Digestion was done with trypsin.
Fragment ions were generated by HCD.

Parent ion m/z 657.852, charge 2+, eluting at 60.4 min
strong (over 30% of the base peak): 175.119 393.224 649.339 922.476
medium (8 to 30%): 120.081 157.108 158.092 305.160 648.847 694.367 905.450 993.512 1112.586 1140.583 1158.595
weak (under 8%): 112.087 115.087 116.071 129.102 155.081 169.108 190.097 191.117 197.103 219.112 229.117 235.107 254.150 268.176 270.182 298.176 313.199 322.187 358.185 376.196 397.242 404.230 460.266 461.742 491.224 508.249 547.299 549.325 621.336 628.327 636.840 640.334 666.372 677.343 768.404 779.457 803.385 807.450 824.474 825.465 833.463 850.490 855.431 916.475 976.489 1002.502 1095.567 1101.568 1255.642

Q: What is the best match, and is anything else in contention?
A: RGVFSFLDAFR
Probability correct: 99%

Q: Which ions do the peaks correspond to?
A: [(175.119, "y1"), (322.187, "y2"), (393.224, "y3"), (508.249, "y4"), (621.336, "y5"), (768.404, "y6"), (855.431, "y7"), (1002.502, "y8"), (1101.568, "y9"), (1158.595, "y10"), (313.199, "b3"), (460.266, "b4"), (547.299, "b5"), (694.367, "b6"), (807.450, "b7"), (404.230, "b7²⁺"), (922.476, "b8"), (461.742, "b8²⁺"), (993.512, "b9"), (1140.583, "b10"), (157.108, "y1-H2O"), (158.092, "y1-NH3"), (305.160, "y2-NH3"), (376.196, "y3-NH3"), (491.224, "y4-NH3"), (197.103, "b2-NH3"), (677.343, "b6-NH3"), (905.450, "b8-NH3"), (976.489, "b9-NH3"), (666.372, "a6"), (779.457, "a7"), (1112.586, "a10"), (648.847, "prec-H2O²⁺"), (649.339, "prec-NH3²⁺"), (191.117, "internal-AF-CO"), (219.112, "internal-AF"), (229.117, "internal-LD"), (235.107, "internal-FS"), (112.087, "immonium R-NH3"), (120.081, "immonium F")]

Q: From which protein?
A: Amyloid-beta A4 precursor protein-binding family B member 3 (APBB3, O95704), residues 467 to 477.

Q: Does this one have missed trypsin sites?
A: 1 in total, after R1.

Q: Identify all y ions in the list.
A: y1, y2, y3, y4, y5, y6, y7, y8, y9 and y10.

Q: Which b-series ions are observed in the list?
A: b3, b4, b5, b6, b7, b8, b9 and b10.